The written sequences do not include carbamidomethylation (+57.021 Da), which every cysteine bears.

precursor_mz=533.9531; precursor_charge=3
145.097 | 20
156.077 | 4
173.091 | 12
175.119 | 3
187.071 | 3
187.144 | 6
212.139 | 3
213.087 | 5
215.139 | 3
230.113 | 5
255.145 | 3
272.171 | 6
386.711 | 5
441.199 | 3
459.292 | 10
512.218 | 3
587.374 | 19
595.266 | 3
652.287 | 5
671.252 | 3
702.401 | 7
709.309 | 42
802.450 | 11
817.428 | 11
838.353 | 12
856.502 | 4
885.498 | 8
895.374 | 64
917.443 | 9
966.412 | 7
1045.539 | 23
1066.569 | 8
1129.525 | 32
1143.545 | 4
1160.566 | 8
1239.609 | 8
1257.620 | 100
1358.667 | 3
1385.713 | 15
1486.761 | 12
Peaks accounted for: 587.374 y4 | 702.401 y5 | 817.428 y6 | 1045.539 y8 | 1160.566 y9 | 1257.620 y10 | 1385.713 y11 | 1486.761 y12 | 215.139 b2 | 1143.545 y9-17 | 1239.609 y10-18 | 187.144 a2 | 213.087 int. PD | 441.199 int. PDID | 671.252 int. PDIDDD
Candidate peptides:
1. LTKPDIDDDQRRK	almost certain
Modified residues: none
Formula: C66H114N22O24
Mass error: -0.1 ppm
Share of listed intensity explained: 45%
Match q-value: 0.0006
Observed mass: 1598.837 Da
Termini: one end was not made by the enzyme
Order not shown by the fragments: I6-D7, Q10-K13

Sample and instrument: Biological source: Caenorhabditis elegans. Recorded for this sample: strain: syp-4::ha(ie29); gfp::cosa-1(meIs8); genotype: HA-tagged SYP-4, GFP-tagged COSA-1; material: meiotic nuclei from germline; time: young adult (48 hours after L1); medium: peptone-enriched nematode growth medium with E. coli OP50; treatment: bait: anti-HA antibody (SYP-4::HA); extract: anti-HA immunoprecipitation, in-gel digestion. The protease here was chymotrypsin.